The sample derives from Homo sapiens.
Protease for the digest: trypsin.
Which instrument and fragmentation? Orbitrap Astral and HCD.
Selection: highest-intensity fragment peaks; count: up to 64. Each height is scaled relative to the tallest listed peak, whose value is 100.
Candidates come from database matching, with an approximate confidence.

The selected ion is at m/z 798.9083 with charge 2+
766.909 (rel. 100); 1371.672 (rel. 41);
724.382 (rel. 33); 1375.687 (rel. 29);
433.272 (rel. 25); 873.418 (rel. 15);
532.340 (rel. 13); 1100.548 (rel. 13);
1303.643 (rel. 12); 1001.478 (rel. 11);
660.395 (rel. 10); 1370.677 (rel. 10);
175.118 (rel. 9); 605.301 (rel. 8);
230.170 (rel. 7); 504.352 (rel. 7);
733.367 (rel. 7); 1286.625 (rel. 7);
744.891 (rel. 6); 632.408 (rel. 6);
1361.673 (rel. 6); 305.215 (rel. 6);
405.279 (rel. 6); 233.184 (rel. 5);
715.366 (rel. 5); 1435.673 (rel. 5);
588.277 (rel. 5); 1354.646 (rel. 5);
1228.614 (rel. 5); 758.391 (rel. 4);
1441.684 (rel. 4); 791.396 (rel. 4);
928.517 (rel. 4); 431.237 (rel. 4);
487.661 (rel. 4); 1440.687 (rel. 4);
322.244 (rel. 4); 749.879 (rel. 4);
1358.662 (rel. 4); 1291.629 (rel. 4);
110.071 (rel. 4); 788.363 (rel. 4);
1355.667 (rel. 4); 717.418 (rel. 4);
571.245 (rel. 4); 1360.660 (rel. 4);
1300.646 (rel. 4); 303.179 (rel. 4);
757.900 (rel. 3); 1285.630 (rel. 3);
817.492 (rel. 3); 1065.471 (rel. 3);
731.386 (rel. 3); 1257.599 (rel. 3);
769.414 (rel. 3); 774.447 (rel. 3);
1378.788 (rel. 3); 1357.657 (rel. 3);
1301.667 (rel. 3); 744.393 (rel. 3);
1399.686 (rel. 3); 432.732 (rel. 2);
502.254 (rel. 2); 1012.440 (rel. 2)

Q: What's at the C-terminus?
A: Arginine (R)

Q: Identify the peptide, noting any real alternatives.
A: {"[TMTpro]-QVQGM[Oxidation]QSSQQR": "99%"}

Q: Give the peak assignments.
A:
- precursor-CH4SO++, 766.909
- b1, 433.272
- y8-CH4SO, 873.418
- b2, 532.340
- y10-CH4SO, 1100.548
- y9-CH4SO, 1001.478
- b3, 660.395
- y1, 175.118
- y5, 605.301
- a2, 504.352
- y6, 733.367
- a3, 632.408
- intact tag, 305.215
- a1, 405.279
- y5-NH3, 588.277
- b6-CH4SO, 928.517
- y3, 431.237
- b4, 717.418
- y2, 303.179
- y9, 1065.471